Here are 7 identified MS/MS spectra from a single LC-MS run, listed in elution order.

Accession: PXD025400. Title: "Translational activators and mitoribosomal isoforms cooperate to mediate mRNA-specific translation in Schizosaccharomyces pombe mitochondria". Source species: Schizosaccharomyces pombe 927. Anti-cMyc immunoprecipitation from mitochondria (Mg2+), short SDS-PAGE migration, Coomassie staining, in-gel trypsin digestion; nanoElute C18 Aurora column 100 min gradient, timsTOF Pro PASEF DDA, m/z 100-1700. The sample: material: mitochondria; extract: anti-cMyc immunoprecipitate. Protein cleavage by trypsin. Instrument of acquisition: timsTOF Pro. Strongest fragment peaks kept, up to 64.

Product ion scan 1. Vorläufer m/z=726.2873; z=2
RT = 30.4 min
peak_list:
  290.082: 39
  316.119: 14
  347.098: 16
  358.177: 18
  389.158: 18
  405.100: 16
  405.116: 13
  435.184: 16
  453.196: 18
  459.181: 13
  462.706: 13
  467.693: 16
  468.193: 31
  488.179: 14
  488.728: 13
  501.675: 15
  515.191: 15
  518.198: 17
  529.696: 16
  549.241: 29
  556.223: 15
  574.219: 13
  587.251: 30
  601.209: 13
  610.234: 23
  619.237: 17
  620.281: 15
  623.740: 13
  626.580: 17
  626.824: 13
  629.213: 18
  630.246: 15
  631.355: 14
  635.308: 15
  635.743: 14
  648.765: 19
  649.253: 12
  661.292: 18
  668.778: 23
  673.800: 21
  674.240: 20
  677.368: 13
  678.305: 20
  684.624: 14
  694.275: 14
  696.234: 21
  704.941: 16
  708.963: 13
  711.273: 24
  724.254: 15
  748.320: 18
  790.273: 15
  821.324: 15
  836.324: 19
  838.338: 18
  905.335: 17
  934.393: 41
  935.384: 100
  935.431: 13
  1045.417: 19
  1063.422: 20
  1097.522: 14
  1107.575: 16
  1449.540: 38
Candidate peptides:
1. LDC[Carbamidomethyl]EPC[Carbamidomethyl]GANC[Carbamidomethyl]QK (strong, 90%)
Protein match: Putative cation exchanger C521.04c (SPAC521.04c, Q9P7B3) | Measured neutral mass: 1450.560 Da
Assignments: 459.181 = y8-NH3++; 467.693 = y8++; 518.198 = b4; 549.241 = y4; 620.281 = y5; 934.393 = y8; 1045.417 = y9-H2O; 1063.422 = y9

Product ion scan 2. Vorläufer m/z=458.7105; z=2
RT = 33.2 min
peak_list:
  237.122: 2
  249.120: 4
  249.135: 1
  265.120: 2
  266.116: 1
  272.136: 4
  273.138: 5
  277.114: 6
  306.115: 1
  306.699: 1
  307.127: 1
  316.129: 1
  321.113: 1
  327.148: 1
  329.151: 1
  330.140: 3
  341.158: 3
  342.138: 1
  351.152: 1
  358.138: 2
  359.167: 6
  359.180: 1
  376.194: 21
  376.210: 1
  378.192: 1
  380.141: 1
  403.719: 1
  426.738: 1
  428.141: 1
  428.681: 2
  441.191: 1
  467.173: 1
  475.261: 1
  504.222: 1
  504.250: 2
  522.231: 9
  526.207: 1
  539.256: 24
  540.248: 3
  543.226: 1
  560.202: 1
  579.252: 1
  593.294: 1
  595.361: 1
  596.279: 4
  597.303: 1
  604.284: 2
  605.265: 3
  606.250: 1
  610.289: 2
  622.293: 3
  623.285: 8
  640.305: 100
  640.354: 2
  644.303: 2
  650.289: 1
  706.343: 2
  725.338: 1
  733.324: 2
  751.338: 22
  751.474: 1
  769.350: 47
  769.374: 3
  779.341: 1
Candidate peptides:
1. FETYSNR (very strong, 99%)
Protein match: Ubiquinone biosynthesis monooxygenase COQ6, mitochondrial (coq6, Q9Y7Z9) | Measured neutral mass: 915.406 Da
Assignments: 237.122 = internal TY-CO; 249.120 = a2; 265.120 = internal TY; 272.136 = y2-NH3; 359.167 = y3-NH3; 376.194 = y3; 522.231 = y4-NH3; 539.256 = y4; 622.293 = y5-H2O; 623.285 = y5-NH3; 640.305 = y5; 751.338 = y6-H2O; 769.350 = y6

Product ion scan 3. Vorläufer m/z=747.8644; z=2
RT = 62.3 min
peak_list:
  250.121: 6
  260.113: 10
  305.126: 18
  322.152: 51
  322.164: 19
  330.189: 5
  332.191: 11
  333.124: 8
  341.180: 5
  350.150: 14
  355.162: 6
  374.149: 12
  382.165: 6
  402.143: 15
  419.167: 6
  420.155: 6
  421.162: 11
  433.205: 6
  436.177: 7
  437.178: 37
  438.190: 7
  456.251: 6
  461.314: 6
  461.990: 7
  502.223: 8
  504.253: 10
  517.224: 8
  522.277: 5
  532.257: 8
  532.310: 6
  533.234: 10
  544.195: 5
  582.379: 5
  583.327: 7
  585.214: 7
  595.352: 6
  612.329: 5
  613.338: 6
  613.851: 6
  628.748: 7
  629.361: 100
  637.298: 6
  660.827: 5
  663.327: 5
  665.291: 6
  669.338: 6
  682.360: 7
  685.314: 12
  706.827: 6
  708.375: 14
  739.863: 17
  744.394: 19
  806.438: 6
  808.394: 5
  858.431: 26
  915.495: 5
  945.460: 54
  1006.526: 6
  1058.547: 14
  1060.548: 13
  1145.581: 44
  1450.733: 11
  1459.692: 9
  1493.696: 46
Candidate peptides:
1. WYSISNDPSLANK (very strong, 99%)
Protein match: Uncharacterized FAD-binding protein C1783.01 (SPAC1783.01, Q9US28) | Measured neutral mass: 1493.714 Da
Assignments: 322.152 = a2; 332.191 = y3; 350.150 = b2; 419.167 = b3-H2O; 437.178 = b3; 532.257 = b4-H2O; 532.310 = y5; 612.329 = y6-NH3; 629.361 = y6; 637.298 = b5; 744.394 = y7; 858.431 = y8; 945.460 = y9; 1058.547 = y10; 1145.581 = y11

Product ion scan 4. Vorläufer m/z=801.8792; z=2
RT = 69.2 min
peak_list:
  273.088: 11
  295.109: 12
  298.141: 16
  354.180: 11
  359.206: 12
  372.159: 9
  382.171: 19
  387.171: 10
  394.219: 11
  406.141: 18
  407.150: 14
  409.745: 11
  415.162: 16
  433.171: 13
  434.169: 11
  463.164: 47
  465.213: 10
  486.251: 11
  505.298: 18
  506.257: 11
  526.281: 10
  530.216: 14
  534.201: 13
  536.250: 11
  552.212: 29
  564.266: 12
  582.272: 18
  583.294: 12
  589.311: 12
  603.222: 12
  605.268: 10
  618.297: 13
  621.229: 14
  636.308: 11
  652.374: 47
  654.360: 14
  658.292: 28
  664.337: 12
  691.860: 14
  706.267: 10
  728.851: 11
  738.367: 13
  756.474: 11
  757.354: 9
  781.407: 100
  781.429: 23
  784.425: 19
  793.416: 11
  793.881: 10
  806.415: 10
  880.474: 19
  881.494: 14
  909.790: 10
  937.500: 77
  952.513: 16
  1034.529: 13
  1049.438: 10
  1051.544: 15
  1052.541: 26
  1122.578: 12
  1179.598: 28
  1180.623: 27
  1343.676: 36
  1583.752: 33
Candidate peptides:
1. EMYGANGVEFSSLAK (very strong, 99%)
Protein match: C-1-tetrahydrofolate synthase, mitochondrial (ade9, O43007) | Measured neutral mass: 1601.744 Da
Assignments: 406.141 = b3-H2O; 463.164 = b4-H2O; 505.298 = y5; 526.281 = y10++; 534.201 = b5-H2O; 552.212 = b5; 652.374 = y6; 728.851 = y14-NH3++; 781.407 = y7; 880.474 = y8; 937.500 = y9; 1051.544 = y10; 1122.578 = y11; 1179.598 = y12

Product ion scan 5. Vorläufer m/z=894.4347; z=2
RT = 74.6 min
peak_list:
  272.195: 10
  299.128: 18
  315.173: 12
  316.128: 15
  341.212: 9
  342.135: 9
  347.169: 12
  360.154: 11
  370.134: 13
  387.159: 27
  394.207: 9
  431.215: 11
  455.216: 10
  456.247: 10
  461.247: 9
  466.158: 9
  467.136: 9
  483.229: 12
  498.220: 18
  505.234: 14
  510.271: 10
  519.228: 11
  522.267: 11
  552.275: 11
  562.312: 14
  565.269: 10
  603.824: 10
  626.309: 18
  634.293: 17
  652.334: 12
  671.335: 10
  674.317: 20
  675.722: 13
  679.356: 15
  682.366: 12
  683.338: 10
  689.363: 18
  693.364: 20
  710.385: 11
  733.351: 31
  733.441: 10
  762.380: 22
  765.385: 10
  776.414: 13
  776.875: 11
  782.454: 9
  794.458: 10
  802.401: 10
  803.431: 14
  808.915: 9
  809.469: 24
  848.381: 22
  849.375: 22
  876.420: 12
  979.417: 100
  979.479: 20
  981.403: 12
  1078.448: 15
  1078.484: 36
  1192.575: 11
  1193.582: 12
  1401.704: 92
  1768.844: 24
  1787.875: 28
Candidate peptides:
1. ANNSPILVMDVEGTDGR (strong, 90%)
Protein match: Protein sey1 (sey1, Q9UTE0) | Measured neutral mass: 1786.855 Da
Assignments: 316.128 = internal NNS; 347.169 = y3; 370.134 = b4-NH3; 387.159 = b4; 505.234 = y5; 693.364 = b7-NH3; 710.385 = b7; 733.351 = y7; 848.381 = y8; 979.417 = y9; 1078.484 = y10; 1401.704 = y13

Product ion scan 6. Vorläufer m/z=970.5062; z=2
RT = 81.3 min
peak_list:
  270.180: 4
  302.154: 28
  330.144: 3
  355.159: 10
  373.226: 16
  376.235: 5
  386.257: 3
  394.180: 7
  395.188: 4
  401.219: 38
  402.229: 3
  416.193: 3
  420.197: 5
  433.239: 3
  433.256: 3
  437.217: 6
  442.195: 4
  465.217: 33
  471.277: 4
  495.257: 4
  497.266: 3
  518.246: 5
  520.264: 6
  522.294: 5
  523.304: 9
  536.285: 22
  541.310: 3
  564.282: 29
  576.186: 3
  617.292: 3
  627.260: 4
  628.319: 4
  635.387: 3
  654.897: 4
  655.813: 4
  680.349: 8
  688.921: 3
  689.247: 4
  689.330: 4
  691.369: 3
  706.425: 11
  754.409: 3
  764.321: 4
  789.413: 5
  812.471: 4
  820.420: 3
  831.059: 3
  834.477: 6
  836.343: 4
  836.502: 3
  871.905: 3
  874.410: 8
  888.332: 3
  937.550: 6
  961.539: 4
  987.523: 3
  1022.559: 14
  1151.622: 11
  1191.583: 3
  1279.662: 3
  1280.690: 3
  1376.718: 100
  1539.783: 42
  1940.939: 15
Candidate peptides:
1. MAVVYPQESTQAIFLSR (very strong, 99%)
Protein match: mRNA 3'-end-processing protein rna14 (rna14, O14233) | Measured neutral mass: 1938.998 Da
Assignments: 270.180 = internal AVV; 302.154 = b3; 355.159 = internal PQE; 373.226 = a4; 401.219 = b4; 442.195 = internal PQES; 522.294 = y4; 536.285 = a5; 564.282 = b5; 635.387 = y5; 680.349 = y12-NH3++; 706.425 = y6; 834.477 = y7; 1022.559 = y9; 1151.622 = y10; 1279.662 = y11; 1376.718 = y12; 1539.783 = y13

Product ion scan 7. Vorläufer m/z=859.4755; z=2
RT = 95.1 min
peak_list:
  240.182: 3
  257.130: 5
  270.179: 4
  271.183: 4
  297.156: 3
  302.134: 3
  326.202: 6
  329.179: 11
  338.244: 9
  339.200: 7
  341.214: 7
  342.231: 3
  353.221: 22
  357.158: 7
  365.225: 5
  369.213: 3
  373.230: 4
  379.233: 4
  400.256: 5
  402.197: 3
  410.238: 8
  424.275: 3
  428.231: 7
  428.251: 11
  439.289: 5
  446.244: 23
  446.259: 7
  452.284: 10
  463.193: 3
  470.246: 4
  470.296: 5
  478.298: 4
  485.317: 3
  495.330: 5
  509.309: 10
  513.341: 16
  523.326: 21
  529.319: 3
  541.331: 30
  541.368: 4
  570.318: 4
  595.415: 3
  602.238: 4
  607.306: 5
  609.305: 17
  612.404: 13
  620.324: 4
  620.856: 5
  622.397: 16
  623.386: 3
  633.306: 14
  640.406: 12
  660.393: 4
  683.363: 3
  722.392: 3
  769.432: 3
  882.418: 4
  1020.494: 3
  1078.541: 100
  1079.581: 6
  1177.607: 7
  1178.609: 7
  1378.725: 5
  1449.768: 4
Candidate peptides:
1. LGVASLVPVC[Carbamidomethyl]IYPAMK (very strong, 99%)
Protein match: 4-hydroxybenzoate polyprenyltransferase, mitochondrial (ppt1, Q10252) | Measured neutral mass: 1716.936 Da
Assignments: 270.179 = b3; 341.214 = b4; 357.158 = internal PVC[Carbamidomethyl]; 400.256 = a5; 410.238 = b5-H2O; 428.231 = y4-H2O; 428.251 = b5; 446.244 = y4; 513.341 = a6; 523.326 = b6-H2O; 541.331 = b6; 609.305 = y5; 612.404 = a7; 622.397 = b7-H2O; 633.306 = internal PVC[Carbamidomethyl]IY; 640.406 = b7; 722.392 = y6; 882.418 = y7; 1078.541 = y9; 1177.607 = y10; 1178.609 = y10 M+1